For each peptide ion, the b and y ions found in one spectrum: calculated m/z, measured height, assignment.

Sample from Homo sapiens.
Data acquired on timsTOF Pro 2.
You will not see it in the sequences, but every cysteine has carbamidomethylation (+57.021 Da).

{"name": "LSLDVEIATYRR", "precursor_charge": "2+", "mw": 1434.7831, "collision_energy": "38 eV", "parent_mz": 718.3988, "mz_array": [429.234,666.368,779.452,841.467,908.495,1007.563,1261.679], "intensity_array": [36,55,35,70,100,15,22], "assignment": ["b4+","y5+","y6+","b8+","y7+","y8+","b11+"]}

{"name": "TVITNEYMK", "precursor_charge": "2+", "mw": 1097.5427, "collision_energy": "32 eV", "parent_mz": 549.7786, "mz_array": [278.153,441.217,684.302,785.350,898.434], "intensity_array": [98,96,60,84,100], "assignment": ["y2+","y3+","y5+","y6+","y7+"]}

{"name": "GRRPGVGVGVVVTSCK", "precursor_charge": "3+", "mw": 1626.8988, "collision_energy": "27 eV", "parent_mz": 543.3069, "mz_array": [307.143,425.229,495.223,517.815,567.349,617.873,661.389,693.360,1034.622], "intensity_array": [42,16,100,50,89,76,44,58,16], "assignment": ["y2+","y8++","y4+","b11++","b12++","b13++","b14++","y6+","b11+"]}

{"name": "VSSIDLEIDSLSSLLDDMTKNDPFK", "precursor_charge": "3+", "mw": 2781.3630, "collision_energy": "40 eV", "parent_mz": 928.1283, "mz_array": [274.140,391.234,502.251,662.316,748.399,805.890,905.948,1020.004,1084.525,1095.514,1198.581,1255.123,1342.155,1523.741], "intensity_array": [18,8,24,100,37,37,8,30,70,20,23,10,9,10], "assignment": ["b3+","y3+","b5+","y11++","y6+","y14++","y16++","y18++","y19++","y9+","y21++","y22++","y24++","y13+"]}

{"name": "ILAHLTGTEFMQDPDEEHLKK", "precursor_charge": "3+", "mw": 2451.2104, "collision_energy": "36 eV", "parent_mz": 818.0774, "mz_array": [298.213,388.292,392.222,435.271,449.735,468.761,498.261,525.351,542.295,548.355,555.775,607.816,619.804,649.403,685.324,706.425,729.358,758.859,783.436,807.472,823.380,898.463,902.415,936.515,952.938,964.441,995.516,1009.480,1078.010,1083.583,1110.543,1113.528,1153.560,1214.624,1238.601,1342.682,1457.709,1516.710], "intensity_array": [16,20,15,39,6,32,100,37,40,32,67,24,24,12,35,13,6,42,33,20,17,18,17,15,18,11,27,5,19,34,34,22,31,12,12,12,17,21], "assignment": ["b3+","y3+","y6++","b4+","y7++","b9++","y8++","y4+","b10++","b5+","y9++","b11++","y10++","b6+","y11++","b7+","b13++","y12++","y6+","b8+","y13++","y7+","y15++","b9+","y16++","b17++","y8+","y17++","y18++","b10+","y9+","y19++","b20++","b11+","y10+","b12+","b13+","y12+"]}

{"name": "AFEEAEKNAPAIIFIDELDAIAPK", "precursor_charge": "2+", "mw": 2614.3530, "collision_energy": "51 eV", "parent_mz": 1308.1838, "mz_array": [244.166,315.203,499.324,677.278,856.477,919.416,971.504,990.453,1084.589,1231.657,1271.627,1344.741,1384.711], "intensity_array": [35,100,64,36,71,17,67,79,59,80,83,95,15], "assignment": ["y2+","y3+","y5+","b6+","y8+","b8+","y9+","b9+","y10+","y11+","b12+","y12+","b13+"]}

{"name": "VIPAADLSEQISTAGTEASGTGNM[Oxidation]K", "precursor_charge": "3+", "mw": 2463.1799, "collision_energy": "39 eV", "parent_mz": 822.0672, "mz_array": [213.160,294.148,310.213,408.191,452.287,465.213,506.224,566.260,567.314,620.777,623.282,664.293,680.398,710.314,767.430,781.351,784.865,892.902,896.472,910.393,1011.441,1024.531,1068.463,1126.521,1137.615,1139.500,1224.647,1240.547,1327.579,1396.732,1453.753], "intensity_array": [50,18,30,9,56,41,27,39,29,45,47,26,33,100,71,51,10,42,9,56,31,42,54,27,9,23,27,88,11,23,12], "assignment": ["b2+","y2+","b3+","y3+","b5+","y4+","y10++","y5+","b6+","y13++","y6+","y14++","b7+","y7+","b8+","y8+","y16++","y18++","b9+","y9+","y10+","b10+","y11+","y23++","b11+","y12+","b12+","y13+","y14+","b14+","b15+"]}

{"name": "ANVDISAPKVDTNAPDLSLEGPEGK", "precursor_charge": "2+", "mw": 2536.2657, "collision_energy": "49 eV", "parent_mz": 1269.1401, "mz_array": [400.183,487.251,616.294,671.336,1141.573,1326.654], "intensity_array": [34,19,38,100,41,79], "assignment": ["b4+","y5+","y6+","b7+","y11+","y13+"]}

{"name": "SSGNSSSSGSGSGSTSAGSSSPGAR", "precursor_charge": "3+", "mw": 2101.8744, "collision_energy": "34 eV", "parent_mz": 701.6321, "mz_array": [400.230,487.262,574.294,705.316,718.348,789.385,876.417,1121.518], "intensity_array": [44,94,100,82,71,65,85,85], "assignment": ["y4+","y5+","y6+","y17++","y8+","y9+","y10+","y13+"]}